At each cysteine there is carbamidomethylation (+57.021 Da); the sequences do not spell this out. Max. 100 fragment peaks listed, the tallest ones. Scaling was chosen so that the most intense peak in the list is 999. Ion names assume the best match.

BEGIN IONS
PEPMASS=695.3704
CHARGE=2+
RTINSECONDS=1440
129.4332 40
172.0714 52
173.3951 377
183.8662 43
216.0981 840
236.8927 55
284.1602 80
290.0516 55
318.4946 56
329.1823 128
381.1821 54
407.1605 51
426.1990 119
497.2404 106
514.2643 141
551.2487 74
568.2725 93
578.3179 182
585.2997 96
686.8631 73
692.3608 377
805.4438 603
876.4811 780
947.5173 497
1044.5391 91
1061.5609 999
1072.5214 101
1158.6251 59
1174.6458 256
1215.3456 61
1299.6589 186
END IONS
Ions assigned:
y6 578.32
y7 692.36
y8 805.44
y9 876.48
y10 947.52
y11 1061.56
y12 1174.65
b2 216.10
b3 329.18
b5 514.26
b6 585.30
y11-NH3 1044.54
b4-NH3 426.20
b5-NH3 497.24
b6-NH3 568.27
prec-NH3^2 686.86
internal-NG 172.07
Sequence: TNINAALNGSTSVK - very high
Modifications: none | Chemical formula: C57H100N18O22 | Monoisotopic mass: 1388.7260 Da | Error: +0.2 ppm | Intensity explained: 81% | Cleavages seen: 7 of 13 | Protein: Putative ABC transporter-binding protein (FEAC_27220, A0A0D8FQH5) | Taxon: Ferrimicrobium acidiphilum | Measured neutral mass: 1388.726 Da | Termini: one end was not made by the enzyme | Stretches of unproven order: T1-N2, G9-K14

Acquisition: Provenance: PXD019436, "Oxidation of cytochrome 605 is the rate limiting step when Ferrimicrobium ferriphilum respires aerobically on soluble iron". The sample analysed here came from Ferrimicrobium acidiphilum DSM 19497. Sample conditions: run type: fraction series; strain: DSM 19497; material: cells; fraction: basic reverse phase fraction 09. Enzymatic digestion was performed using trypsin. Acquisition: HCD on Orbitrap Fusion.